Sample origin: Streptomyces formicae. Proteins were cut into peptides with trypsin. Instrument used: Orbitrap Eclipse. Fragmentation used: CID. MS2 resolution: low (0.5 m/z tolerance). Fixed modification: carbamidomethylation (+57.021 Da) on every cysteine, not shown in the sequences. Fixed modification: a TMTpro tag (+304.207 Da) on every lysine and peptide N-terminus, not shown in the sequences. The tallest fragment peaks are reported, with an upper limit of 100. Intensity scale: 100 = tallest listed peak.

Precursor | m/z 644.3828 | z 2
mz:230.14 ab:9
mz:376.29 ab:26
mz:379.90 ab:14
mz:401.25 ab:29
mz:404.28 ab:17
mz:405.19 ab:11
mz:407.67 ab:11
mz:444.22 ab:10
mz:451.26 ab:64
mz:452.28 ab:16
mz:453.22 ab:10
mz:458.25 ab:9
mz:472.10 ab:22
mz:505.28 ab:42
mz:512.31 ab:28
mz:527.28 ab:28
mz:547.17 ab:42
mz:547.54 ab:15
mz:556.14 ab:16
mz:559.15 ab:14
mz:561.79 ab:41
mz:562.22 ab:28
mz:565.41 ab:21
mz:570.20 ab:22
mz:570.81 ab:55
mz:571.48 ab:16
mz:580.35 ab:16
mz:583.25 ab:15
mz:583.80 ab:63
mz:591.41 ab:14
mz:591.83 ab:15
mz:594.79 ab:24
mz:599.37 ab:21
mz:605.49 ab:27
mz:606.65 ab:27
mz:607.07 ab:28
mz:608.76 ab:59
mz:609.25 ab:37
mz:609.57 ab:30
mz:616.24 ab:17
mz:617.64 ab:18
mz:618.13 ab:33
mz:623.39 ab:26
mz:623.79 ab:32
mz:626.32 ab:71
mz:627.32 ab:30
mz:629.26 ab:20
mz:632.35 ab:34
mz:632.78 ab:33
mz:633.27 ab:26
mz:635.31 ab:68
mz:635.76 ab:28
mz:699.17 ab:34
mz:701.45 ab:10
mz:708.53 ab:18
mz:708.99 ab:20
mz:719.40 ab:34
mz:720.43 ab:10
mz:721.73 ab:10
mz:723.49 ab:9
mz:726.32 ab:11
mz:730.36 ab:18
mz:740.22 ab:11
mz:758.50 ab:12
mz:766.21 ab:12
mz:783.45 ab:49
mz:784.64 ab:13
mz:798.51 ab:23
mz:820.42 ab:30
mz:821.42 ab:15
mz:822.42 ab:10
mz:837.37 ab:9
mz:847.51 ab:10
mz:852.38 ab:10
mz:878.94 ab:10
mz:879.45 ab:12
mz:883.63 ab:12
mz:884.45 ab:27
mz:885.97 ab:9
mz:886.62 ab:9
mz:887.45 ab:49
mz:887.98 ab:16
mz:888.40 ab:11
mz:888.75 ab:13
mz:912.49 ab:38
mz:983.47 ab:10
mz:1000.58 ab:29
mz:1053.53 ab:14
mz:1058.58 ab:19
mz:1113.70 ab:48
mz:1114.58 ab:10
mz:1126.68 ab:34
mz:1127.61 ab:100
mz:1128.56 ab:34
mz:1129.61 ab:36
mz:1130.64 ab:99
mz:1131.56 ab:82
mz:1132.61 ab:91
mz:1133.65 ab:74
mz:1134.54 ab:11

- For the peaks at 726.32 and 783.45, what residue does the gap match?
  The difference is 57.13, which corresponds to glycine (G), residue mass 57.02.

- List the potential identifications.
  AEGPVELIR
P(correct): 0.99
Also possible: -

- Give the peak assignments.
  * 635.31 = precursor-18^2+
* 783.45 = y7
* 887.45 = b6
* 1113.70 = b8
* 505.28 = b2
* 912.49 = y8
* 1000.58 = b7
* 401.25 = y3
* 562.22 = b3
* 512.31 = y4-18
* 376.29 = b1
* 629.26 = y5
* 784.64 = y7 13C
* 758.50 = b5
* 726.32 = y6
* 1114.58 = b8 13C

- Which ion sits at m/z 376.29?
  The ion at m/z 376.29 is b1, corresponding to the first residue (A), charge 1+.

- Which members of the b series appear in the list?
  b1, b2, b3, b5, b6, b7 and b8.

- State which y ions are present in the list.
  y3, y5, y6, y7 and y8.

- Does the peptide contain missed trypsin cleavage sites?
  No.